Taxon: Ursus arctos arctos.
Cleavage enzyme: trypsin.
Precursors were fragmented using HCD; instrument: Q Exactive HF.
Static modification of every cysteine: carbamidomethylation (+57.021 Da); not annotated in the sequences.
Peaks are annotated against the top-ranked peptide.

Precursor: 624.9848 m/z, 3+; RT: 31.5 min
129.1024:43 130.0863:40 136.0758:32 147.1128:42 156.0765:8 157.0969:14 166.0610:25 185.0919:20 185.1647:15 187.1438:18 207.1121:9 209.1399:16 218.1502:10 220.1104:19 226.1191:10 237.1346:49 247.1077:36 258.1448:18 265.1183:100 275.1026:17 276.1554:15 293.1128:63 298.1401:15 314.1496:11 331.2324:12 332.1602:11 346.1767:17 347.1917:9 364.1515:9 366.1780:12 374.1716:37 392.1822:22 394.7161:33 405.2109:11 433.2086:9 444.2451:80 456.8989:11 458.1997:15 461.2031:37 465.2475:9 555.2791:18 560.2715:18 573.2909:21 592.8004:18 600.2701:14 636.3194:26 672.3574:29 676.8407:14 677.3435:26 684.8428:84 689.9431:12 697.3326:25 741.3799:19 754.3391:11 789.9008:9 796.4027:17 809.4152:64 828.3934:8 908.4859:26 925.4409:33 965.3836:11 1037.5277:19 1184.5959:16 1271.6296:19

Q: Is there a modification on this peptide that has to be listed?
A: Negative.

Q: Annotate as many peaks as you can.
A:
147.1128  y1+
276.1554  y2+
347.1917  y3+
444.2451  y4+
573.2909  y5+
672.3574  y6+
809.4152  y7+
405.2109  y7++
908.4859  y8+
1037.5277  y9+
1184.5959  y10+
592.8004  y10++
1271.6296  y11+
636.3194  y11++
684.8428  y12++
741.3799  y13++
293.1128  b2+
392.1822  b3+
129.1024  y1-H2O+
130.0863  y1-NH3+
258.1448  y2-H2O+
555.2791  y5-H2O+
275.1026  b2-H2O+
374.1716  b3-H2O+
265.1183  a2+
157.0969  PS-CO internal
185.0919  PS internal
209.1399  VH-CO internal
237.1346  VH internal
298.1401  EPA internal
314.1496  PSF-H2O internal
332.1602  PSF internal
364.1515  SFE internal
366.1780  EVH internal
461.2031  PSFE internal
465.2475  EVHV internal
560.2715  PSFEV internal
697.3326  PSFEVH internal
136.0758  immonium Y

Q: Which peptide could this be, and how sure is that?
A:
  EYVLPSFEVHVEPAEK, 0.99

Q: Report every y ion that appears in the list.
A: y1, y2, y3, y4, y5, y6, y7, y8, y9, y10, y11, y12 and y13.

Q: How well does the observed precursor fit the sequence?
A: Against the calculated m/z of 624.9841, the error is +1.1 ppm.

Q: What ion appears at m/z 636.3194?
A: What appears at m/z 636.3194 is y11++, namely the last 11 residues (SFEVHVEPAEK), charge 2+.